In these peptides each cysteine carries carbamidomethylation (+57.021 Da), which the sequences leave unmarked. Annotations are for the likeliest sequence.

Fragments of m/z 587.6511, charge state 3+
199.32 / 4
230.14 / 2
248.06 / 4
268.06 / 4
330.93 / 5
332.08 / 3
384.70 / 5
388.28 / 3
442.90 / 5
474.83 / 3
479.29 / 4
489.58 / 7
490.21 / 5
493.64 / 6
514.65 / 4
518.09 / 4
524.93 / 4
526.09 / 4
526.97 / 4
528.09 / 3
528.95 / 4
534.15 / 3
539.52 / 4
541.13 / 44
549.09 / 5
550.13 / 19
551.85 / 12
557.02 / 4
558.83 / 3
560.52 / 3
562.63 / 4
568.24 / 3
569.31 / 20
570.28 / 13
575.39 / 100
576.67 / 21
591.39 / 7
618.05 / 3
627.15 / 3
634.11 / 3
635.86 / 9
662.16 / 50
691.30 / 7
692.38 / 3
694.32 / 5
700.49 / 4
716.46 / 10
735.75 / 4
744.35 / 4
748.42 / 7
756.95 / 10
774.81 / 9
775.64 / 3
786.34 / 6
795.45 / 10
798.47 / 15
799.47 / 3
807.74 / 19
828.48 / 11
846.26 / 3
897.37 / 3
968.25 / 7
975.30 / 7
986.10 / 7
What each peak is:
248.06: y2
490.21: y4
541.13: b11-H2O 2+
550.13: b11 2+
576.67: b12-H2O 2+
662.16: y6
694.32: y13 2+
795.45: y15 2+
807.74: b16 2+
846.26: y8
975.30: y9
Peptide call: GNTTAELVEALATEITK (0.99)
Chemical formula: C75H129N19O29 | Mass error: +6.3 ppm | Bonds covered: 8 of 16 | Source protein: Aldehyde-alcohol dehydrogenase (C8U37_1337, A0A2T5I843) | Taxon: Trichococcus patagoniensis | Observed mass: 1759.931 Da | Order not shown by the fragments: G1-N2, A5-V8, A10-L11, A12-T13, E14-I15

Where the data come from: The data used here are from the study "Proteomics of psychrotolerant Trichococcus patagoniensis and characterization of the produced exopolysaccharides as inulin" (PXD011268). Sampled organism(s): Trichococcus patagoniensis. Recorded for this sample: strain: DSM 18806T; material: cells; treatment: growth at 0 °C; extract: French press lysate, in-gel tryptic digest; fraction: gel slice a. The protease used was trypsin. How were the spectra acquired? On LTQ Orbitrap, using CID. The fragment scans are low resolution (about ±0.5 m/z).